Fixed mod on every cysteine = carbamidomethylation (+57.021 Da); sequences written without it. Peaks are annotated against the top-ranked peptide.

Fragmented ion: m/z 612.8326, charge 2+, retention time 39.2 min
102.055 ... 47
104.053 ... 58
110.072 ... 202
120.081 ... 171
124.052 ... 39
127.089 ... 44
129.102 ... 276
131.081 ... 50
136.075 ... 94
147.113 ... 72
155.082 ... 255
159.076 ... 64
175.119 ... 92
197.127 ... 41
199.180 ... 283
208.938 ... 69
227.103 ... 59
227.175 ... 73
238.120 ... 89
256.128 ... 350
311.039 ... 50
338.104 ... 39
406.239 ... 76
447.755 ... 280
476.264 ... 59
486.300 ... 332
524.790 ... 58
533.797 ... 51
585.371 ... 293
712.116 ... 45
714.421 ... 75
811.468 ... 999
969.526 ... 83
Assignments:
102.055  Imm-E
131.081  a2
155.082  internal PG
159.076  b2
175.119  y1
197.127  internal VP
227.103  internal PE
238.120  b3-H2O
256.128  b3
406.239  y7^2
447.755  y8-H2O^2
476.264  y9-H2O^2
486.300  y4
524.790  y10-H2O^2
533.797  y10^2
585.371  y5
714.421  y6
811.468  y7
969.526  y9
Peptide: SAPGTPEVPLTR 99%
Calculated mass: 1223.6510 Da | Cleavages seen: 7 of 11 | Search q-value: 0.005 | Source protein: D-2-hydroxyglutarate dehydrogenase, mitochondrial (D2HGDH, Q8N465) | Protein positions: 38-49 | Neutral mass: 1223.651 Da | Residues whose order the peaks leave open: S1-A2, G4-T5, P9-T11

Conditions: The biological source of the sample is Homo sapiens. Sample conditions: run type: fraction series; material: kidney cortex biopsy, pooled; fraction: gel slice 13. The proteins underwent trypsin digestion. The instrument used was Q Exactive HF.